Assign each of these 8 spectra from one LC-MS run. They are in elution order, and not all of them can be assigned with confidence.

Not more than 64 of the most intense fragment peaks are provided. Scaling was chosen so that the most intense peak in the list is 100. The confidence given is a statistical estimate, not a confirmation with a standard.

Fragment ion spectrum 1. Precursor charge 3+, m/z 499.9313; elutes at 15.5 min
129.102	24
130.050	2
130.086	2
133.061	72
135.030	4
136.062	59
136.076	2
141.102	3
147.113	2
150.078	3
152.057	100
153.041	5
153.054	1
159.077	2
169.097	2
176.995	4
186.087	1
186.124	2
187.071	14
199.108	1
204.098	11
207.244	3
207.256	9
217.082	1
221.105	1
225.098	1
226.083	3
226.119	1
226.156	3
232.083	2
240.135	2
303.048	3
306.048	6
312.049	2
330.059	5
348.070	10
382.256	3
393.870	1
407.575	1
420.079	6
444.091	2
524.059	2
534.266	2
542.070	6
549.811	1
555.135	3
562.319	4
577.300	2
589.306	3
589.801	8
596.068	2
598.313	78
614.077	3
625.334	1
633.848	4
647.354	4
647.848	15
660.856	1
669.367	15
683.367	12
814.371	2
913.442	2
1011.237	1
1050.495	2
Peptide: KPRPTRAEGSDVAN
Confidence: probable
PTMs: none
Explained intensity: 39%
Cleavages seen: 5 of 13
Protein match: Pyruvate kinase PKM (PKM, P14618)
Taxon: Homo sapiens
Residues the ladder does not order: K1-P2, P4-D11
Marked peaks:
mz,ion
133.061,y1
186.087,y2-H2O
187.071,y2-NH3
204.098,y2
226.156,b2
382.256,b3
589.306,b11-H2O 2+
589.801,b11-NH3 2+
598.313,b11 2+
647.848,b12 2+
683.367,b13 2+

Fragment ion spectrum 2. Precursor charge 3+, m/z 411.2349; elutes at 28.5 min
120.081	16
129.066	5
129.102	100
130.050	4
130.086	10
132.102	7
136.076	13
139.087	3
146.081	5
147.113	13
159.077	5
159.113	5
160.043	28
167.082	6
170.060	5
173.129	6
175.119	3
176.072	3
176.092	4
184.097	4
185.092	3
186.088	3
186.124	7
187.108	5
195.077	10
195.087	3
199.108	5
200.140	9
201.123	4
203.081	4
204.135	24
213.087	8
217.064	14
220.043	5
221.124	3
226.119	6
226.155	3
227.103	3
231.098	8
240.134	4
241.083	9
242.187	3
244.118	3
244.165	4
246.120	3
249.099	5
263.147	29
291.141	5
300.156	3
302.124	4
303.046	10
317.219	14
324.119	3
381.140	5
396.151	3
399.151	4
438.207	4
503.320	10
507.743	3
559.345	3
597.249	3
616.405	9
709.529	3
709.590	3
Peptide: EETGAKISVLGK
Confidence: favoured
Marked peaks:
mz,ion
129.102,y1-H2O
130.086,y1-NH3
147.113,y1
159.113,y3 2+
186.124,y2-H2O
187.108,y2-NH3
204.135,y2
231.098,a2
241.083,b2-H2O
317.219,y3
399.151,b4-H2O
503.320,y5
616.405,y6

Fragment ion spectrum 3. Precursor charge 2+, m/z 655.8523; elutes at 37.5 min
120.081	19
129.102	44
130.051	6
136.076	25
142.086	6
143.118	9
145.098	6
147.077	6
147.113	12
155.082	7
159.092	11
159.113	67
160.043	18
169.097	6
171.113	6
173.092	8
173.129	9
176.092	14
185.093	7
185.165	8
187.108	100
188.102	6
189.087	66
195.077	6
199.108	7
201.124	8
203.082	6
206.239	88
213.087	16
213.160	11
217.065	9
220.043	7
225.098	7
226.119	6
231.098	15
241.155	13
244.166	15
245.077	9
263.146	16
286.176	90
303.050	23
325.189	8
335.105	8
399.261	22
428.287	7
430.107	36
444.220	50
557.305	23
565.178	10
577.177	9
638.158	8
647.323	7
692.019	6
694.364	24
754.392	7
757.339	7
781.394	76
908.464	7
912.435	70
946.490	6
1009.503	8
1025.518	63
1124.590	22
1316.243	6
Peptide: SVVLMSHLGRPD
Confidence: secure
PTMs: none
Explained intensity: 53%
Cleavages seen: 8 of 11
Protein match: Phosphoglycerate kinase 1 (PGK1, P00558)
Taxon: Homo sapiens
Residues the ladder does not order: S1-V2, G9-R10, P11-D12
Marked peaks:
mz,ion
143.118,int. LG-CO
159.113,a2
169.097,b2-H2O
171.113,int. LG
185.165,int. VL-CO
187.108,b2
213.087,y2-H2O
213.160,int. VL
225.098,int. SH
231.098,y2
286.176,b3
399.261,b4
444.220,y4
557.305,y5
694.364,y6
754.392,b7
781.394,y7
912.435,y8
1025.518,y9
1124.590,y10

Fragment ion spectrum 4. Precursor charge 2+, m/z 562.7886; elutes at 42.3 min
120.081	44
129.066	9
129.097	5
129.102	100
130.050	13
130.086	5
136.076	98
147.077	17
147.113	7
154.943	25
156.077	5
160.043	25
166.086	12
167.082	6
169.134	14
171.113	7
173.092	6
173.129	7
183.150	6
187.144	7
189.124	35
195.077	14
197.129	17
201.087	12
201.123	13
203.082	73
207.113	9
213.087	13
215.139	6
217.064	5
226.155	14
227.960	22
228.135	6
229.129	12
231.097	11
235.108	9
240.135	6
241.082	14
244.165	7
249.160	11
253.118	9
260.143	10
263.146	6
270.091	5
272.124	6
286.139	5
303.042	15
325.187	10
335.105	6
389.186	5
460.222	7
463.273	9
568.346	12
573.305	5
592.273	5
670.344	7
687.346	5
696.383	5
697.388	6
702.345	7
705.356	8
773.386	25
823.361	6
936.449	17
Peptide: MKEIAEAYLG
Confidence: favoured
Marked peaks:
mz,ion
136.076,immonium Y
171.113,y2-H2O
189.124,y2
260.143,b2
272.124,int. AEA
389.186,b3
573.305,b5
702.345,b6
773.386,b7
936.449,b8

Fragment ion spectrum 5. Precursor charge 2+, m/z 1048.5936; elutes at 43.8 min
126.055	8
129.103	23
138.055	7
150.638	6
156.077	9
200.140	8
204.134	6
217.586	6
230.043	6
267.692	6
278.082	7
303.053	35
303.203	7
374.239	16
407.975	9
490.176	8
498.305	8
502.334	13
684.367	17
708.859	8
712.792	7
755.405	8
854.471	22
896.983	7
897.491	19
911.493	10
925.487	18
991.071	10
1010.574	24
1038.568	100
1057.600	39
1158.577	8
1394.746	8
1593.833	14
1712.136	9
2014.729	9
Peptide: DGRGALQNIIPASTGAAKAVGK via the M+1 peak
Confidence: probable
PTMs: none
Explained intensity: 58%
Cleavages seen: 7 of 21
Protein match: Glyceraldehyde-3-phosphate dehydrogenase (GAPDH, P04406)
Taxon: Homo sapiens
Residues the ladder does not order: D1-I9, P11-T14, G15-A17, G21-K22
Marked peaks:
mz,ion
129.103,y1-H2O
200.140,int. AK
204.134,y2
303.203,y3
374.239,y4
502.334,y5
896.983,b19 2+
897.491,a9
925.487,b9
1010.574,a10
1038.568,b10
1057.600,y12
1394.746,b14
1593.833,b17

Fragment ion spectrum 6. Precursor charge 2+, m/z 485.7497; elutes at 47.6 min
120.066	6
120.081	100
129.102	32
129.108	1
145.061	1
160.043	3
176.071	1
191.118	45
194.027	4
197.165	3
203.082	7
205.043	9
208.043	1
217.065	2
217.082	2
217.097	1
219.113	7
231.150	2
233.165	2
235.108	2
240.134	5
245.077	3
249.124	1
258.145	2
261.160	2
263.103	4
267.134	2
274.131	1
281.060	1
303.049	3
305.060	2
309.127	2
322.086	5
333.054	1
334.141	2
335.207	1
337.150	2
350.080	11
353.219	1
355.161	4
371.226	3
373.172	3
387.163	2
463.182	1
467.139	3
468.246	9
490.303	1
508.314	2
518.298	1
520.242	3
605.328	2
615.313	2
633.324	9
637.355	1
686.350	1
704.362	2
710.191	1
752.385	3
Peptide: AFDEKLFT
Confidence: uncertain
Marked peaks:
mz,ion
120.066,y1
120.081,immonium F
191.118,a2
217.082,int. DE-CO
219.113,b2
233.165,int. LF-CO
235.108,int. FD-CO
240.134,int. EK-H2O
245.077,int. DE
249.124,y2-H2O
258.145,int. EK
261.160,int. LF
263.103,int. FD
267.134,y2
334.141,b3
355.161,int. DEK-H2O
373.172,int. DEK
463.182,b4
490.303,y4-H2O
508.314,y4
518.298,int. EKLF
520.242,int. FDEK
637.355,y5
686.350,b6-H2O
704.362,b6
752.385,y6

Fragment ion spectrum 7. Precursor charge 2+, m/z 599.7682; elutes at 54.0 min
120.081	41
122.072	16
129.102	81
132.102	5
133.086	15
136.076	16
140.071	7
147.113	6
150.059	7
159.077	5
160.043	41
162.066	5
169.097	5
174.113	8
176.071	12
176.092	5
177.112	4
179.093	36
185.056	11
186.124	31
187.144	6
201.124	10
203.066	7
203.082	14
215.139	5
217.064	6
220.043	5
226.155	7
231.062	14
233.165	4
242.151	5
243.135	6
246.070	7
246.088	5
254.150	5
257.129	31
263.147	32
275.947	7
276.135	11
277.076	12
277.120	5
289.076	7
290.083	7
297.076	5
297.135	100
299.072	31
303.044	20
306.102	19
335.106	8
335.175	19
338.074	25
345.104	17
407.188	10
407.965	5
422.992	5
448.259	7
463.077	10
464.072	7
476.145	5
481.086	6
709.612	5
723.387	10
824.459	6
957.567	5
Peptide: DDNMFQIGKM
Confidence: probable
PTMs: none
Explained intensity: 14%
Cleavages seen: 6 of 9
Protein match: Activated RNA polymerase II transcriptional coactivator p15 (SUB1, P53999)
Taxon: Homo sapiens
Residues the ladder does not order: F5-Q6, G8-K9
Marked peaks:
mz,ion
120.081,immonium F
150.059,y1
203.066,a2
231.062,b2
335.175,y3
345.104,b3
448.259,y4
476.145,b4
723.387,y6

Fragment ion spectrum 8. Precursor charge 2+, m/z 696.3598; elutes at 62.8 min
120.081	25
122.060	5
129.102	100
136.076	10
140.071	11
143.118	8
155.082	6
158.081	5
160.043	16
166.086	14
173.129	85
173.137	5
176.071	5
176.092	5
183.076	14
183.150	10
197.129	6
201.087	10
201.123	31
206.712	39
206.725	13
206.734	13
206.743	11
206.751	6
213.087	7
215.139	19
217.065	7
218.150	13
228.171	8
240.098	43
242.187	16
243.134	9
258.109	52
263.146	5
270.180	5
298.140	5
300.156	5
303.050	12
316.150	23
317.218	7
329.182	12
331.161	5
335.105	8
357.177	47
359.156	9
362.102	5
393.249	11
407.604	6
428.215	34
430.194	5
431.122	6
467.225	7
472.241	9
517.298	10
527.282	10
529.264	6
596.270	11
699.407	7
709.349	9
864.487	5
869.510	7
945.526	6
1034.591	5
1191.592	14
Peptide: SLDMDSIIAEVKA
Confidence: probable
PTMs: none
Explained intensity: 22%
Cleavages seen: 6 of 12
Protein match: Keratin, type II cytoskeletal 8 (KRT8, P05787)
Taxon: Homo sapiens
Residues the ladder does not order: S1-L2, D5-I8, A9-E10, K12-A13
Marked peaks:
mz,ion
173.129,a2
201.123,b2
218.150,y2
298.140,b3-H2O
300.156,int. AEV
316.150,b3
317.218,y3
362.102,int. DMD
517.298,y5
945.526,y9
1191.592,y11

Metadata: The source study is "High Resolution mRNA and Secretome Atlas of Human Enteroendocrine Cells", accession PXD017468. Sample organism: Homo sapiens. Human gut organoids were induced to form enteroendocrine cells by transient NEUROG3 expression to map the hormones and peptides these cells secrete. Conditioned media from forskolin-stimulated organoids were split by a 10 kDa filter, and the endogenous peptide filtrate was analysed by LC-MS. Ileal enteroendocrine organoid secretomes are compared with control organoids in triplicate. Recorded for this sample: material: organoid conditioned medium; treatment: forskolin; dose: 10 µM; time: 24 h secretion after 5 days differentiation; extract: 10 kDa filtrate, endogenous peptides. Enzyme used for proteolysis: trypsin. Instrument = Q Exactive HF; fragmentation = HCD.